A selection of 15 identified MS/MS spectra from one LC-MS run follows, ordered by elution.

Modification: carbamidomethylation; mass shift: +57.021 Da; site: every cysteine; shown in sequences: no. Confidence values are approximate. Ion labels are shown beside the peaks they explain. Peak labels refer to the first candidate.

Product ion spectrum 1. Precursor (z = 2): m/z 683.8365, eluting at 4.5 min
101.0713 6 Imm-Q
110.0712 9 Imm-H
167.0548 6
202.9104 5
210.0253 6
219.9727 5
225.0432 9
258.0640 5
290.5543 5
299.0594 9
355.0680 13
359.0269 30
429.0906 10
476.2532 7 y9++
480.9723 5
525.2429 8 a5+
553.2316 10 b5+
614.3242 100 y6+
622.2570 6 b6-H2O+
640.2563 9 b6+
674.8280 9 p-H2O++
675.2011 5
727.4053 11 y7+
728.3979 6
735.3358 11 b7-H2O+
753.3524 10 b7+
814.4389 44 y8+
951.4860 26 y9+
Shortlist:
* TGQEHSLPPSGTR, 0.90
Modified residues: none; Explained intensity: 69%; Source protein: Extracellular superoxide dismutase [Cu-Zn] 3 (sodC, Q54RQ1)

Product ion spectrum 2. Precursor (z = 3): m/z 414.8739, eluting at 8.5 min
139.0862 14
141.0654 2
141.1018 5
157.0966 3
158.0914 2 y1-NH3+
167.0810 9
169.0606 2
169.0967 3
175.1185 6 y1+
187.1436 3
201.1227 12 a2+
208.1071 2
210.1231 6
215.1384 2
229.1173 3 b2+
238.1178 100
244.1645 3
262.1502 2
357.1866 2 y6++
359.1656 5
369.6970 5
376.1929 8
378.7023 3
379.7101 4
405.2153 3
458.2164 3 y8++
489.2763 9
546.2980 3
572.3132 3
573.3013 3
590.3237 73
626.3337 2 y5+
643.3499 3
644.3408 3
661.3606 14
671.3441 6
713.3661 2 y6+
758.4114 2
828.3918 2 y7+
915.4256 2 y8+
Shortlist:
* DLVSDSSQHVR, 0.90
Modified residues: none; Explained intensity: 11%; Source protein: Protein phosphatase 2A scaffold subunit (pppA, Q54QR9)

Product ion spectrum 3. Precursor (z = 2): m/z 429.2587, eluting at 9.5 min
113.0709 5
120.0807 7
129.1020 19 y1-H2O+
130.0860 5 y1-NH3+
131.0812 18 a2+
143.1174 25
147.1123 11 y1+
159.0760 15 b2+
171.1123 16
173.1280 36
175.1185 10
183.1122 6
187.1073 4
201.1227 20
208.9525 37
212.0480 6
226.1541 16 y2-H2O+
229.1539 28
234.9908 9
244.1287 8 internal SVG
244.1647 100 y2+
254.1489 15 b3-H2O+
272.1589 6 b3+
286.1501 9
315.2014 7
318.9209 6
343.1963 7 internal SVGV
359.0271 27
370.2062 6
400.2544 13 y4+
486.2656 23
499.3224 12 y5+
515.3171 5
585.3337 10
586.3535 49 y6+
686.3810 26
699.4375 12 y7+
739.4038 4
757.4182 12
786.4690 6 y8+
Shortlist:
* ASISVGVPK, 0.99
Modified residues: none; Explained intensity: 47%; Source protein: Phosphatidylinositol-3-phosphatase SAC1 (sac1, Q55AW9)

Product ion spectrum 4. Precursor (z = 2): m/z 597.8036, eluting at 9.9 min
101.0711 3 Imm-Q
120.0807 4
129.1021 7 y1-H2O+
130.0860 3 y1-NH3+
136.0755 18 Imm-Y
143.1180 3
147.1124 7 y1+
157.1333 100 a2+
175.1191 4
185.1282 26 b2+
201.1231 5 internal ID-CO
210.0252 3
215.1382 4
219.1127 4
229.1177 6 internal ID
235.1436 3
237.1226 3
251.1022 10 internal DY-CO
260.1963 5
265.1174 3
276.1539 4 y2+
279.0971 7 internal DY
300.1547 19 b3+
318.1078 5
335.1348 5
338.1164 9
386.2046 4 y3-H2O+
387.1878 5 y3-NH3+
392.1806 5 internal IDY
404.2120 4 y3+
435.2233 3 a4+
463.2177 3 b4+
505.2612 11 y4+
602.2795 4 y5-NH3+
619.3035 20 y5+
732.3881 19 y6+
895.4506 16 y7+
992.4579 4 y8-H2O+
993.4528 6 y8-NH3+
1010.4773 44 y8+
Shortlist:
* AIDYLNTQEK, 0.99
Modified residues: none; Explained intensity: 87%; Source protein: Phosphoenolpyruvate carboxykinase (ATP) (pckA, Q75JD5)

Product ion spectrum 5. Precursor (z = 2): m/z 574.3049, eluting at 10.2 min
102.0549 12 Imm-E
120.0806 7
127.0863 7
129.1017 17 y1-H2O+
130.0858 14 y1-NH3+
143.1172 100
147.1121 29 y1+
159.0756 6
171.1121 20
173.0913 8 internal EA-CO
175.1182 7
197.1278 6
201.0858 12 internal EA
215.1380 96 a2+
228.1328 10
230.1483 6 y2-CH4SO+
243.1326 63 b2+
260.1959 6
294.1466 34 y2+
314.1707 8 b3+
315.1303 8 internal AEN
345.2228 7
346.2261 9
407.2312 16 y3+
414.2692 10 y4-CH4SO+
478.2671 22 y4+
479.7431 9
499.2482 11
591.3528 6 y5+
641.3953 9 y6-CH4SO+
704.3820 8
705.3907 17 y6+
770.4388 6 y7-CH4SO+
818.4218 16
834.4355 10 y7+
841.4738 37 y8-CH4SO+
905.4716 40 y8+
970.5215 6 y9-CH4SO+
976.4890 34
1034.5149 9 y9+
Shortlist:
* LEAENLAIM(ox)K, 0.99
Modified residues: oxidation on M9; Explained intensity: 65%; Source protein: Cortexillin-1 (ctxA, Q54HG2)
Likely co-fragmented peptide: GIGTNESDLIK/2 at m/z 573.80, with 171.1121 b2+; 228.1328 b3+; 260.1959 y2+; 704.3820 y6+; 818.4218 y7+; 976.4890 y9+

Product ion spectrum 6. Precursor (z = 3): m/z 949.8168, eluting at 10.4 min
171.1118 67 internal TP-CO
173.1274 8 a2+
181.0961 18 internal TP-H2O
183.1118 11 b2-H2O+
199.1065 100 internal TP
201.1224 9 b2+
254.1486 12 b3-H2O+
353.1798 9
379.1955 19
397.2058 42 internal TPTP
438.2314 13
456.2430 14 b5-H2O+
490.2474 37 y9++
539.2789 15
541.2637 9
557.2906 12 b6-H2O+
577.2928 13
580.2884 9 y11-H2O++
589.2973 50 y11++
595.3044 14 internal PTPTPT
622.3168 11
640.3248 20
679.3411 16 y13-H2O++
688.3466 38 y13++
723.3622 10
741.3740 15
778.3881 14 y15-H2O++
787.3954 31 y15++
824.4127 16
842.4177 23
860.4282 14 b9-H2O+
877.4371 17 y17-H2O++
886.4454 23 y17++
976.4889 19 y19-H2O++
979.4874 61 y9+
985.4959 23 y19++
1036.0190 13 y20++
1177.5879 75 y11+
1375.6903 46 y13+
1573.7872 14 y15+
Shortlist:
* VTATTTTTTPTPTPTPTPTPTTTTTTEK, 0.90
Modified residues: none; Explained intensity: 82%; Source protein: Uncharacterized transmembrane protein DDB_G0282483 (DDB_G0282483, Q54SG3)

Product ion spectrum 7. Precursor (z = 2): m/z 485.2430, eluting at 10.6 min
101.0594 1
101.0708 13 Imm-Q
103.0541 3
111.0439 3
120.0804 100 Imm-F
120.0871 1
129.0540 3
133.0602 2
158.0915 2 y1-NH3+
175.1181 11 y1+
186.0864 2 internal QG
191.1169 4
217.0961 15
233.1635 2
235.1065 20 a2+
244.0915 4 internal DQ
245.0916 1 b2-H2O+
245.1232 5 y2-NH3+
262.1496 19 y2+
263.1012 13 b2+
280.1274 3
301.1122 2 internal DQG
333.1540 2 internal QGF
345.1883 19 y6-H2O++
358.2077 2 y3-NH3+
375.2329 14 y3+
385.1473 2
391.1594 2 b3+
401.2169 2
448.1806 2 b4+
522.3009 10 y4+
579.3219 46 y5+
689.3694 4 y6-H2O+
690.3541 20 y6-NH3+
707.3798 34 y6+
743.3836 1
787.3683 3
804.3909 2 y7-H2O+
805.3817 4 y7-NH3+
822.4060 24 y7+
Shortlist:
* FDQGFISR, 0.99
Modified residues: none; Explained intensity: 89%; Source protein: 60 kDa heat shock protein, mitochondrial (hspA, Q54J97)

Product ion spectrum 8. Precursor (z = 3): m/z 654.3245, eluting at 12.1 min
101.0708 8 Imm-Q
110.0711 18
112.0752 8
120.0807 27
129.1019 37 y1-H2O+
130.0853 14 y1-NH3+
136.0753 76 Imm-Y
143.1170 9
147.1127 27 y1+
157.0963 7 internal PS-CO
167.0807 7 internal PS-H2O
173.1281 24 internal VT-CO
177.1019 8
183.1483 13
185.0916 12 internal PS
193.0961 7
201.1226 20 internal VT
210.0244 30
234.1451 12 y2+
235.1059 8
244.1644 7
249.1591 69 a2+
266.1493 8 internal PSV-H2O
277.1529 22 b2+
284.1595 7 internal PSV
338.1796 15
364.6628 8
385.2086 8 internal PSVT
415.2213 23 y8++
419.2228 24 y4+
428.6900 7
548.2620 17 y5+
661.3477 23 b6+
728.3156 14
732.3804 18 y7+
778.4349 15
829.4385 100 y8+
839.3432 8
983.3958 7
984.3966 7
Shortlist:
* YLPSVTDNNQPALEGQSK, 0.90
Modified residues: none; Explained intensity: 72%; Source protein: Protein SCAR (scrA, Q54NF8)

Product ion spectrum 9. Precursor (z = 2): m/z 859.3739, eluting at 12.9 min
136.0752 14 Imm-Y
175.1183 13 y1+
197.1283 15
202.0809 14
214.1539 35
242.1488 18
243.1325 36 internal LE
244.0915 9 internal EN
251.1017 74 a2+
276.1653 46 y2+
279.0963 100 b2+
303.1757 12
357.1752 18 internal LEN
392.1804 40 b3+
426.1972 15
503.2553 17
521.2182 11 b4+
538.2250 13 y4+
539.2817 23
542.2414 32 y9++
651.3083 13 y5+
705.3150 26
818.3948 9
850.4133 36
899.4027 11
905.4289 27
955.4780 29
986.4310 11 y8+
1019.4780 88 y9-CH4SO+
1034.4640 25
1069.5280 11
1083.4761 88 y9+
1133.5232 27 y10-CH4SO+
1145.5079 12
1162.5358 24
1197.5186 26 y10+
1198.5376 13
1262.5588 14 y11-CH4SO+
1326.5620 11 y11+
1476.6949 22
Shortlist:
* DYLENPSTM(ox)IM(ox)DTR, 0.99
Modified residues: oxidation on M9 and oxidation on M11; Explained intensity: 63%; Source protein: Dihydrolipoamide acetyltransferase component of pyruvate dehydrogenase complex (bkdC, Q54TR7)
Likely co-fragmented peptide: QISNLQQSISDAEQR/2 at m/z 858.93, with 242.1488 b2+; 303.1757 y2+; 503.2553 y4+; 705.3150 y6+; 818.3948 y7+; 905.4289 y8+

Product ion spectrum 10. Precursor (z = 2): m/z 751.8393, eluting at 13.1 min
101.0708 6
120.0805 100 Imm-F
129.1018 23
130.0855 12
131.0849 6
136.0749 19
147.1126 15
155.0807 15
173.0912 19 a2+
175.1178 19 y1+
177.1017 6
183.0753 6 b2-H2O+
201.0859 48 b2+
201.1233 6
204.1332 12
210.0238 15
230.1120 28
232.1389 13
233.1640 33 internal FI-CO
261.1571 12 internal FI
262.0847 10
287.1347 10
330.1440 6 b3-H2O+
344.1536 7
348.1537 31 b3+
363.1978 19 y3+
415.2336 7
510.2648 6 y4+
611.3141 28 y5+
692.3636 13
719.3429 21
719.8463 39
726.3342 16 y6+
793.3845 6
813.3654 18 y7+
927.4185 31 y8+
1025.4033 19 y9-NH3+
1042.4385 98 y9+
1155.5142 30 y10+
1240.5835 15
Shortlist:
* EAFIDNSDTFTSR, 0.99
Modified residues: none; Explained intensity: 64%; Source protein: Probable cytochrome P450 513C1 (cyp513C1, Q54F47)

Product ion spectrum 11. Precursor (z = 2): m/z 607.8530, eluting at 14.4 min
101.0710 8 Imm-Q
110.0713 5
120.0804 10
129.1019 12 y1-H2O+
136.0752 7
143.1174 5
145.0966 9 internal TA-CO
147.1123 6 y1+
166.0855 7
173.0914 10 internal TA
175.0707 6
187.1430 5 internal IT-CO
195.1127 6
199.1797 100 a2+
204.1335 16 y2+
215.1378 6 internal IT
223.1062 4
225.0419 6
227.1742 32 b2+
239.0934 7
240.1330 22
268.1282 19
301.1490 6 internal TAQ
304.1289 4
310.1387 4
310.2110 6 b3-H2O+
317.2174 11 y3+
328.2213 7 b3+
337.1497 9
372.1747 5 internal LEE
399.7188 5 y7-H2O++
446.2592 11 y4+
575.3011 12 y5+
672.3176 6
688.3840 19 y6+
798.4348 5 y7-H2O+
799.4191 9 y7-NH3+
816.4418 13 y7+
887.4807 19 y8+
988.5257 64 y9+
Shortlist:
* LITAQLEELGK, 0.99
Modified residues: none; Explained intensity: 75%; Source protein: SH3 domain-containing protein (DDB_G0271812, Q55AN3)

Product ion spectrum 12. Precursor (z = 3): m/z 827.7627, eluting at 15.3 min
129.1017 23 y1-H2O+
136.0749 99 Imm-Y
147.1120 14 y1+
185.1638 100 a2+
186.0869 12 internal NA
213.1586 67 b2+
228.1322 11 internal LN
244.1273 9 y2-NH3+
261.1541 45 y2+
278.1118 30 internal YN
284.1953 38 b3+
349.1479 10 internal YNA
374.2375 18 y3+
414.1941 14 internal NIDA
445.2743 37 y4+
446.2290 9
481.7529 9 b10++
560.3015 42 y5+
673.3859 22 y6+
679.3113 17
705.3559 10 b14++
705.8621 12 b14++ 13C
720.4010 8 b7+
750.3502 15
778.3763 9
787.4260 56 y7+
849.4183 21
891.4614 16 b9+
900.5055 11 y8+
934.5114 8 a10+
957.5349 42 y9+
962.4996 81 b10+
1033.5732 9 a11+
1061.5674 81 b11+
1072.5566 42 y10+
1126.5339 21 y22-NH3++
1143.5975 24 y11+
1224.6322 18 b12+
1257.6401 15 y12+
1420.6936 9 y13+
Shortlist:
* VIAVAEHNGAVYNADGLNIDALNK, 0.99
Modified residues: none; Explained intensity: 94%; Source protein: Glutamate dehydrogenase, mitochondrial (gluD, Q54KB7)

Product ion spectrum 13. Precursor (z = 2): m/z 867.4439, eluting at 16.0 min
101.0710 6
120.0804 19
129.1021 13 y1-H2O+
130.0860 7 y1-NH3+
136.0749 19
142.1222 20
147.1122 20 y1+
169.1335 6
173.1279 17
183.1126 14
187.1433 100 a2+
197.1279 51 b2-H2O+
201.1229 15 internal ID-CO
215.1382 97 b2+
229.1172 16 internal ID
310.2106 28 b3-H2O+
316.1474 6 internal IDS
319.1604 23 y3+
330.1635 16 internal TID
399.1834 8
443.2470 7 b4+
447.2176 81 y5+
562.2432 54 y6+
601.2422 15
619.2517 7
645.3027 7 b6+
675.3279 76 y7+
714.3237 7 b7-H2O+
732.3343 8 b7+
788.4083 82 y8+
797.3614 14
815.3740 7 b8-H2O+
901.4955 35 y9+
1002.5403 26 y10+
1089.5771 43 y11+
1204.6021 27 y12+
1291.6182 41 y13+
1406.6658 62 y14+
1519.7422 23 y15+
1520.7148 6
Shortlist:
* ITIDSDSTIILDGAGDK, 0.99
Modified residues: none; Explained intensity: 87%; Source protein: 60 kDa heat shock protein, mitochondrial (hspA, Q54J97)

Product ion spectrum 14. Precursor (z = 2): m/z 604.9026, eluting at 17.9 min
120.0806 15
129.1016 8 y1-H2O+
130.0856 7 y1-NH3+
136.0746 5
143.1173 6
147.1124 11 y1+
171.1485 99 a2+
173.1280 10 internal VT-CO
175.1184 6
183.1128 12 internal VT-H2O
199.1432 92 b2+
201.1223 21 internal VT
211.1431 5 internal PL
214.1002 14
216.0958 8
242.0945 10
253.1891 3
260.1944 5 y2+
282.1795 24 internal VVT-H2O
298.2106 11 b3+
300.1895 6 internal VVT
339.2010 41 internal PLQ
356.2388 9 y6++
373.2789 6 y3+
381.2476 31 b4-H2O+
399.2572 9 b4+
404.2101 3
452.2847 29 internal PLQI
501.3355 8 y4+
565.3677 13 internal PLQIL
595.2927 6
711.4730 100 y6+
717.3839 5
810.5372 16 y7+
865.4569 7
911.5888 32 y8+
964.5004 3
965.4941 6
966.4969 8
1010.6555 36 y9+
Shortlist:
* VVVTVPLQILK, 0.99
Modified residues: none; Explained intensity: 86%; Source protein: Amine oxidase domain-containing protein (DDB_G0289265, Q54HR9)

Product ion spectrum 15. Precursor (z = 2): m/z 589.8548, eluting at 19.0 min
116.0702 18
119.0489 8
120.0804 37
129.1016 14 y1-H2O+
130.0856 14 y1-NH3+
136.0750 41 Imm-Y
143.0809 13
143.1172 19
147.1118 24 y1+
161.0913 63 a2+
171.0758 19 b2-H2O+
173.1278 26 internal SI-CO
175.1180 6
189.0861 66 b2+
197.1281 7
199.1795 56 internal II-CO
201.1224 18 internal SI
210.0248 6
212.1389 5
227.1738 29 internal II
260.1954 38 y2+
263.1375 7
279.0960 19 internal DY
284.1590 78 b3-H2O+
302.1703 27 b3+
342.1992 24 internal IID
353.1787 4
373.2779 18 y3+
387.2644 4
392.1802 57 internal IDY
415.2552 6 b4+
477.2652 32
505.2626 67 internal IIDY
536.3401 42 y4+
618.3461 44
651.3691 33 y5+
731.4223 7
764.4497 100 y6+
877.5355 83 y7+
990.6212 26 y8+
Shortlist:
* TSIIIDYLIK, 0.99
Modified residues: none; Explained intensity: 82%; Source protein: Uncharacterized protein (DDB_G0282713, Q54S17)

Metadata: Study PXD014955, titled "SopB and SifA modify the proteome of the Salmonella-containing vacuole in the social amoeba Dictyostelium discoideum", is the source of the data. Species listed for the study: Dictyostelium discoideum and Salmonella enterica subsp. enterica serovar Typhimurium str. 14028S. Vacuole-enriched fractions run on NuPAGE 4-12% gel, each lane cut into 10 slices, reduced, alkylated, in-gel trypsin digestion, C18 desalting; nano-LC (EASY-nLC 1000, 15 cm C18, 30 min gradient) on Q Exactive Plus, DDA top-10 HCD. The digesting enzyme was trypsin. Method used for fragmentation: HCD.